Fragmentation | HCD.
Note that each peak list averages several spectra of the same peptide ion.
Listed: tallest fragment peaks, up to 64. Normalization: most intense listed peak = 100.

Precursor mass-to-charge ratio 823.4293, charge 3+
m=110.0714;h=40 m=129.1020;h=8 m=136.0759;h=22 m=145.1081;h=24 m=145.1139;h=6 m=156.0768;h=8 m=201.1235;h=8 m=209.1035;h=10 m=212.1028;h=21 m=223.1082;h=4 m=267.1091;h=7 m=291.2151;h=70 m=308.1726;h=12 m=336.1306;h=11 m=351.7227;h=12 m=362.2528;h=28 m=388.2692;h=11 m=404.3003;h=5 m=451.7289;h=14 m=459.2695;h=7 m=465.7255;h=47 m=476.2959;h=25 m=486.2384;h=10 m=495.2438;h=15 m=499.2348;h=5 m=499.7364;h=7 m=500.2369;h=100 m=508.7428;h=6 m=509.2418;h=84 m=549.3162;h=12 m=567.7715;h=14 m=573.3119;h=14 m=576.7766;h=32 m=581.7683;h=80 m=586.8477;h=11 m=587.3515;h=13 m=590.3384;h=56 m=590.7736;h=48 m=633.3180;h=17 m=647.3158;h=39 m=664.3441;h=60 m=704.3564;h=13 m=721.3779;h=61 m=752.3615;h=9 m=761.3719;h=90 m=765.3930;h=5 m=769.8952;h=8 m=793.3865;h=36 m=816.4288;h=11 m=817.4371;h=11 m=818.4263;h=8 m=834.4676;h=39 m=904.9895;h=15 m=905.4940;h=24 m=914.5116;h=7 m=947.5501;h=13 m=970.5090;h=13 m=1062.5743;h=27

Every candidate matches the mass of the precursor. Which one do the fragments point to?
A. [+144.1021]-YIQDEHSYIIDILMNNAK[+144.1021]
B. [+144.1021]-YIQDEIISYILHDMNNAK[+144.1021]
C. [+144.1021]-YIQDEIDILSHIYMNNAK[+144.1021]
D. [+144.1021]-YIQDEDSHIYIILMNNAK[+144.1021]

Answer: A

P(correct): 99%
Interpreted peaks: 110.0714 (immonium H); 136.0759 (immonium Y); 145.1081 (tag ion); 267.1091 (internal EH); 291.2151 (y1); 308.1726 (b1); 362.2528 (y2); 459.2695 (y3-NH3); 465.7255 (b6++); 476.2959 (y3); 500.2369 (b7-H2O++); 509.2418 (b7++); 549.3162 (b3); 573.3119 (y4-NH3); 581.7683 (b8-H2O++); 590.3384 (y4); 590.7736 (b8++); 647.3158 (b9++); 664.3441 (b4); 704.3564 (y5-NH3); 721.3779 (y5); 752.3615 (b11-H2O++); 761.3719 (b11++); 765.3930 (a5); 793.3865 (b5); 834.4676 (y6); 947.5501 (y7); 1062.5743 (y8)